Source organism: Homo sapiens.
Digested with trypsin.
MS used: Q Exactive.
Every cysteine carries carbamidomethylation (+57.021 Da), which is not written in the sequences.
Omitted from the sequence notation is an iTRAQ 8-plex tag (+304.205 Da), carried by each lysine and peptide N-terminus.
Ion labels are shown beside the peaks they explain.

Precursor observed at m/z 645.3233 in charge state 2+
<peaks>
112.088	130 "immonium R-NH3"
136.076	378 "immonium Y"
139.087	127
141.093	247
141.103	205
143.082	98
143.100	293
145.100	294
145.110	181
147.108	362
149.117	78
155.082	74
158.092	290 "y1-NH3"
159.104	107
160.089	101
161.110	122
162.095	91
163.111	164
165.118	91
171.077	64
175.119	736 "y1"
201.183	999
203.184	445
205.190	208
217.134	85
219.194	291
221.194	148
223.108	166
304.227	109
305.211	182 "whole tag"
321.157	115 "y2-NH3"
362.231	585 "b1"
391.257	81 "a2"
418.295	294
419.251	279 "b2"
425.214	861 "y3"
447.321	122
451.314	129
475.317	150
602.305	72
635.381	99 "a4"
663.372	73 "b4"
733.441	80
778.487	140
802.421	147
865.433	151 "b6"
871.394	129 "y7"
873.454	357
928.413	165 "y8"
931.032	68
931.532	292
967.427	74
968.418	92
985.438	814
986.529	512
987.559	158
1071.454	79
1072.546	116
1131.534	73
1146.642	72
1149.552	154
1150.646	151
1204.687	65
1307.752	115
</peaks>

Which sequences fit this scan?
GGPFSDSYR
Certainty: confident, 98%

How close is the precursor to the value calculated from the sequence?
The m/z should be 645.3250 in theory, so the error is -2.7 ppm.

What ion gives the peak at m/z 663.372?
You are looking at b4 at m/z 663.372, which corresponds to the first 4 residues (GGPF), charge 1+.

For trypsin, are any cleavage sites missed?
There are none.

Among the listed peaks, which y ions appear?
y1, y3, y7 and y8.